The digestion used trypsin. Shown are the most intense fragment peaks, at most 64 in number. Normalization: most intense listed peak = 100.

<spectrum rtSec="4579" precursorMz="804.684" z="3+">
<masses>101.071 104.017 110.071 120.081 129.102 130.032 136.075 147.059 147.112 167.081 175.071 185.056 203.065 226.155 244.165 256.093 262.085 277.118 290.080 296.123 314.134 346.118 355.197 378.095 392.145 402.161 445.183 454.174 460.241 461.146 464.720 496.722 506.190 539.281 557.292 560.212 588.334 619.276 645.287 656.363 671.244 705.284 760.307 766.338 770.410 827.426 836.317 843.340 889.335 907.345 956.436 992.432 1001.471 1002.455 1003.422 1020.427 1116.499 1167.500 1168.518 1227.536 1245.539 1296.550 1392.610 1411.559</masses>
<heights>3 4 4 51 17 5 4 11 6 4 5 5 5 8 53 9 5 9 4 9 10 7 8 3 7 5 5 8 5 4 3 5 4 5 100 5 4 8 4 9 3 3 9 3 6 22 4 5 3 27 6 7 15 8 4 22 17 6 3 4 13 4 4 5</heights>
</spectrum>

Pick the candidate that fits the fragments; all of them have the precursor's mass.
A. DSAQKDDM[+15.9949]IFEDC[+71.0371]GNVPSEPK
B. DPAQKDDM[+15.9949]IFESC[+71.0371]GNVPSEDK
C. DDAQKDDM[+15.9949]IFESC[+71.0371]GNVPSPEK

Option: A; peptide: DSAQKDDM[+15.9949]IFEDC[+71.0371]GNVPSEPK. Number of matched b and y ions: 21 for A, 1 for B and 9 for C.

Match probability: 90%
Peak identities: 557.292 = y5 | 244.165 = y2 | 120.081 = immonium F | 907.345 = b8 | 827.426 = y8 | 1020.427 = b9 | 129.102 = y1-H2O | 1116.499 = y10 | 1001.471 = y9 | 1245.539 = y11 | 314.134 = internal PSE | 656.363 = y6 | 256.093 = b3-H2O | 296.123 = internal PSE-H2O | 277.118 = internal FE | 760.307 = b7 | 454.174 = b8++ | 226.155 = y2-H2O | 355.197 = y3-H2O | 392.145 = internal FED | 992.432 = a9 | 346.118 = internal C[+71.0371]GN | 147.112 = y1 | 956.436 = b9-CH4SO | 770.410 = y7 | 1167.500 = b10 | 539.281 = y5-H2O | 203.065 = b2 | 175.071 = a2 | 1411.559 = b12 | 460.241 = y4 | 262.085 = internal DC[+71.0371]-CO | 445.183 = internal C[+71.0371]GNV | 402.161 = b4 | 185.056 = b2-H2O | 506.190 = internal KDDM[+15.9949] | 1392.610 = y12 | 1227.536 = y11-H2O | 290.080 = internal DC[+71.0371] | 461.146 = internal DC[+71.0371]GN | 645.287 = b6 | 1296.550 = b11 | 378.095 = internal DDM[+15.9949] | 889.335 = b8-H2O | 101.071 = immonium Q | 766.338 = y20+++